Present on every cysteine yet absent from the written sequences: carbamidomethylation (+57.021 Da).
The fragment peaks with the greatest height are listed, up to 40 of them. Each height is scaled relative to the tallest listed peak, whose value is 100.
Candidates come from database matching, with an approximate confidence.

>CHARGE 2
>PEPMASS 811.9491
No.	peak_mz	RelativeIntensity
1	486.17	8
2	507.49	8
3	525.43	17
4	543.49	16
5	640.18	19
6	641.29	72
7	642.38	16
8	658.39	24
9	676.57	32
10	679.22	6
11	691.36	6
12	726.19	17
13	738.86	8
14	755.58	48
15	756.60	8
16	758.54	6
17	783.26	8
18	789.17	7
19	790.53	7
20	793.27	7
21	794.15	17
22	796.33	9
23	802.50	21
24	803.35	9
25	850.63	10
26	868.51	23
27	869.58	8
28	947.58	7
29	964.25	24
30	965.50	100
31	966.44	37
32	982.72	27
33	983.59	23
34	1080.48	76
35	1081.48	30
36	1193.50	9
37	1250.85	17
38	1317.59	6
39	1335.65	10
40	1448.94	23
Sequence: ATVTGIDPINPQQIR (99%)
Mods: none | Calculated mass: 1621.8788 Da | Mass error: +3.0 ppm | Share of listed intensity explained: 75% | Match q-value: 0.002 | Taxon: Serendipita vermifera | Precursor neutral mass: 1621.884 Da | Specificity: one end was not made by the enzyme | Order not shown by the fragments: A1-T2, P8-N10, P11-Q13
Annotated peaks:
m/z 525.43: b_6-H2O
m/z 543.49: b_6
m/z 641.29: y_5
m/z 642.38: y_5 isotope
m/z 658.39: b_7
m/z 676.57: y_12 2+
m/z 726.19: y_13 2+
m/z 755.58: y_6 or b_8
m/z 850.63: b_9-H2O or y_7-H2O
m/z 868.51: y_7 or b_9
m/z 947.58: y_8-H2O
m/z 965.50: y_8
m/z 966.44: y_8 isotope
m/z 982.72: b_10
m/z 1080.48: y_9
m/z 1081.48: y_9 isotope
m/z 1193.50: y_10
m/z 1250.85: y_11
m/z 1317.59: b_13-H2O
m/z 1335.65: b_13
m/z 1448.94: b_14

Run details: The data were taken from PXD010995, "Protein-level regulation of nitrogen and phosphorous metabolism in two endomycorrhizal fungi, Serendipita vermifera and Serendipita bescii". organism=Serendipita vermifera MAFF 305830. Fungal material lysed in SDS buffer, proteins TCA-precipitated, denatured, reduced and trypsin-digested; peptides analysed by two-dimensional LC-MS/MS on an LTQ Orbitrap. Experimental condition: method: 2D LC-MS/MS, LTQ Orbitrap. The proteins had been digested by trypsin. Fragment masses are of low resolution, good to about 0.5 m/z.